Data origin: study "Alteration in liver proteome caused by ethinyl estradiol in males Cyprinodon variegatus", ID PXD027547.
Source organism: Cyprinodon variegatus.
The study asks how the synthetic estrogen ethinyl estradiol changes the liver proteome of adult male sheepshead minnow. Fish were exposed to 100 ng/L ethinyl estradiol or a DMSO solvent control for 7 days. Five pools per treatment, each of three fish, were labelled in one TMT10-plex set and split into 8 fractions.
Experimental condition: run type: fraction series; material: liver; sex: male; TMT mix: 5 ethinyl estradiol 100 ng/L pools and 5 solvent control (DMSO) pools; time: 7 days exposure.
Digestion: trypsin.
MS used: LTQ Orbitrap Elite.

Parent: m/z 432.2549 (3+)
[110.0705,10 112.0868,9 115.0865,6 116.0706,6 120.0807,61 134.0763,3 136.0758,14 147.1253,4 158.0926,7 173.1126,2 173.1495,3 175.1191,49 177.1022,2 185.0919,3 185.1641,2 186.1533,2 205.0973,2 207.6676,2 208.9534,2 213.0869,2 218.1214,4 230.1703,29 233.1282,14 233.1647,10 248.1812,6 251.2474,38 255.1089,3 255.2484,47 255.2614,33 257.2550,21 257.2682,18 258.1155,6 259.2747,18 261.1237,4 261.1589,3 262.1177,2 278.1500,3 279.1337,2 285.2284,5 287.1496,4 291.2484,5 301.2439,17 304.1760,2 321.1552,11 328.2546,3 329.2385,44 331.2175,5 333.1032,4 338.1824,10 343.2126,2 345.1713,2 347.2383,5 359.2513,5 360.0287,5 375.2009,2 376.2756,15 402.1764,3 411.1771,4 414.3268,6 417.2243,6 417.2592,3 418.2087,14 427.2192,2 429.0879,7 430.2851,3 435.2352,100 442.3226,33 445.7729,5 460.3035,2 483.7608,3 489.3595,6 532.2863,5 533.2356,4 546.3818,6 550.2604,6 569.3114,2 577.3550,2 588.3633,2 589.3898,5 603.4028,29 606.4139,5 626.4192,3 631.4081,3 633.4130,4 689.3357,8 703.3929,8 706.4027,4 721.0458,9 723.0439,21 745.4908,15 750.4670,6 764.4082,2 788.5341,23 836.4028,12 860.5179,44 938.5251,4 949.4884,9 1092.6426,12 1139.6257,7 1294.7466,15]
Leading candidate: [TMT6plex]-VIFRDPYR
ID confidence: confident
Alternative assignments: none close
Elemental formula: C58[13C]4H96N15[15N]O14; Theoretical neutral mass: 1293.7396 Da; Protein's organism: Cyprinodon variegatus; Measured neutral mass: 1293.743 Da; Residues whose order the peaks leave open: none
Fragment matches: y1 at 175.1191 | y2 at 338.1824 | y3 at 435.2352 | y3^2 at 218.1214 | y4 at 550.2604 | y6^2 at 427.2192 | y7^2 at 483.7608 | b1 at 329.2385 | b2 at 442.3226 | b3 at 589.3898 | b4 at 745.4908 | b5 at 860.5179 | y1-NH3 at 158.0926 | y2-NH3 at 321.1552 | y3-H2O at 417.2243 | y3-NH3 at 418.2087 | y4-NH3 at 533.2356 | y5-NH3 at 689.3357 | y5-NH3^2 at 345.1713 | y6-NH3 at 836.4028 | y7-NH3 at 949.4884 | a1 at 301.2439 | a2 at 414.3268 | precursor at 1294.7466 | internal-DP-CO at 185.0919 | internal-DP at 213.0869 | internal-PY-CO at 233.1282 | internal-IF-CO at 233.1647 | internal-PY at 261.1237 | internal-IF at 261.1589 | internal-FR at 304.1760 | internal-IFR at 417.2592 | internal-IFRD at 532.2863 | R-NH3 immonium at 112.0868 | F immonium at 120.0807 | Y immonium at 136.0758 | cleaved tag at 230.1703